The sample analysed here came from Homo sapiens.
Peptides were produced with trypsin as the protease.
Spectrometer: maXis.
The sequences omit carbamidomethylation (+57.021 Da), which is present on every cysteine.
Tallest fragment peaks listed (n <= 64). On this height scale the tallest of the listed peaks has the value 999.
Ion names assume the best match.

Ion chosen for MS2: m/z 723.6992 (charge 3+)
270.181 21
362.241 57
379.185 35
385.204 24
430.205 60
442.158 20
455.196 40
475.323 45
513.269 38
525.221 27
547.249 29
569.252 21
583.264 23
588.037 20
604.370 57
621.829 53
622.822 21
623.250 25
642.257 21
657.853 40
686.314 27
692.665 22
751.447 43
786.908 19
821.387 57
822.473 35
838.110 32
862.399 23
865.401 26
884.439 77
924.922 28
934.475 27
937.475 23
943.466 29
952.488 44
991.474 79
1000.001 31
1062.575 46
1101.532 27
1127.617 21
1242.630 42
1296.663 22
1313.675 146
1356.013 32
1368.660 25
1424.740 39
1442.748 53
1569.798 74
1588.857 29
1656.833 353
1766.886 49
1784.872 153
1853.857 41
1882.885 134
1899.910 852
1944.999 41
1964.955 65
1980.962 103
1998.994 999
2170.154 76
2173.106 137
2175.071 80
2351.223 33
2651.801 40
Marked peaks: y3 +SKK = 362.241, y4 +I = 475.323, y5 +E = 604.370, y6 +F = 751.447, y7 +A = 822.473, y10 +YQE = 1242.630, y10 2+ = 621.829, y11 +A = 1313.675, y13 +QQ = 1569.798, y14 +S = 1656.833, y15 +Q = 1784.872, y16 +D = 1899.910, y17 +V = 1998.994, y17 2+ = 1000.001, b3 +GIV = 270.181, b4 +D = 385.204, b5 +Q = 513.269, y8-NH3 = 934.475, y11-NH3 = 1296.663, y15-H2O = 1766.886, y15-NH3 2+ = 884.439, y16-NH3 = 1882.885, y17-H2O = 1980.962, y17-NH3 2+ = 991.474, b6-NH3 = 583.264
Best hit: GIVDQSQQAYQEAFEISKK
Probability: 0.99
Runners-up: none
Elemental formula: C95H149N25O33; Monoisotopic mass: 2168.0750 Da; Precursor error: +0.4 ppm; Matched intensity: 71%; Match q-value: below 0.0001; Protein's organism: Homo sapiens; Measured neutral mass: 2168.076 Da; Stretches of unproven order: G1-I2, Y10-E12, S17-K19